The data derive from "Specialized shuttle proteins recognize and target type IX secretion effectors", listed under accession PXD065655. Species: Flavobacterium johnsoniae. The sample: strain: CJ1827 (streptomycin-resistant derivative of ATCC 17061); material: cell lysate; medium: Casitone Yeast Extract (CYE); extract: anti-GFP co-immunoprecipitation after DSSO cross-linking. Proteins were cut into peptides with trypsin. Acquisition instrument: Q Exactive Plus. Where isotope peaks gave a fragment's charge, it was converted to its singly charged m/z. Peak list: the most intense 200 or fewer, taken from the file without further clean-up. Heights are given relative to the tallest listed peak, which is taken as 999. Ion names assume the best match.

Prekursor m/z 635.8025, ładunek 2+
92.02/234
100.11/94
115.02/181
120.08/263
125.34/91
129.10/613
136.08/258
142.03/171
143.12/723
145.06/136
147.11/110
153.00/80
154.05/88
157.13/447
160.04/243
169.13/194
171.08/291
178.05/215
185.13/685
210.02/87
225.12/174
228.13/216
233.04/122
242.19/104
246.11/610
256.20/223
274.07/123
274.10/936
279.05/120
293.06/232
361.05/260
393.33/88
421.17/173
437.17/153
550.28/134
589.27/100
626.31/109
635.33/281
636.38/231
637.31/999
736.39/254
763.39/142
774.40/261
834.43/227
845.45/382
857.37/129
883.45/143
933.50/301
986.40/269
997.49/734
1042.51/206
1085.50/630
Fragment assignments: y1-H2O at 129.10, Imm-Y at 136.08, y1 at 147.11, a2 at 246.11, b2 at 274.10, int(E(cam)YA) at 421.17, b3 at 437.17, b5-H2O at 589.27, y6 at 763.39, y7 at 834.43, y8-CH4SO at 933.50, y8 at 997.49
Best hit: SE(cam)YAVQLM(ox)EK
Assignment confidence: 75%
Not ruled out: (cam)-SEYAVQLM(ox)EK (confidence 10%)
Protein: Small ribosomal subunit protein uS4 (rpsD, A5FN16)
Position in protein: 46-55
Organism: Flavobacterium johnsoniae
Observed mass: 1269.590 Da